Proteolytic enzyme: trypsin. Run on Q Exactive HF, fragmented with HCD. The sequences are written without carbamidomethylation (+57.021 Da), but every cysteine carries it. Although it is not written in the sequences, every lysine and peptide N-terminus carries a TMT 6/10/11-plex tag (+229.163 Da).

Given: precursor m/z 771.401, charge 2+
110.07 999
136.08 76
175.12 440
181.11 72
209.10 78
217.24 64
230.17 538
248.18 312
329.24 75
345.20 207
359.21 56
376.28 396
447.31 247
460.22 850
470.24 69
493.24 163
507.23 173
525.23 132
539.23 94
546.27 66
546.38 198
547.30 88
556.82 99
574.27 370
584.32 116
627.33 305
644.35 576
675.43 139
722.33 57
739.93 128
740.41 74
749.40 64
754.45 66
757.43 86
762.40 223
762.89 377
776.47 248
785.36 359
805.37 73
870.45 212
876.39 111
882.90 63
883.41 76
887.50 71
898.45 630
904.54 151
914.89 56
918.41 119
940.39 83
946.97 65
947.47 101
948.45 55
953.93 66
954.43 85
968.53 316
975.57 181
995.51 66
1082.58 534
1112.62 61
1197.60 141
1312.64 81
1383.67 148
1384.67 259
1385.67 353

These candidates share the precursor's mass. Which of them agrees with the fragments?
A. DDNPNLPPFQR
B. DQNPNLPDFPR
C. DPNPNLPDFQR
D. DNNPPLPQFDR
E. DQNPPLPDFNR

DDNPNLPPFQR, listed as A. The counts of b and y ions that match are 12 for A, 3 for B, 3 for C, 3 for D and 3 for E.

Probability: 99%
Identified fragments:
460.22  b2
898.45  b6
644.35  y5
230.17  tag ion
1082.58  y9
175.12  y1
762.89  precursor-NH3++
574.27  b3
785.36  b5
968.53  y8
627.33  y5-NH3
762.40  precursor-H2O++
870.45  a6
345.20  b1
1197.60  y10
547.30  y4
740.41  y6-NH3
470.24  internal PPFQ
546.27  a3
995.51  b7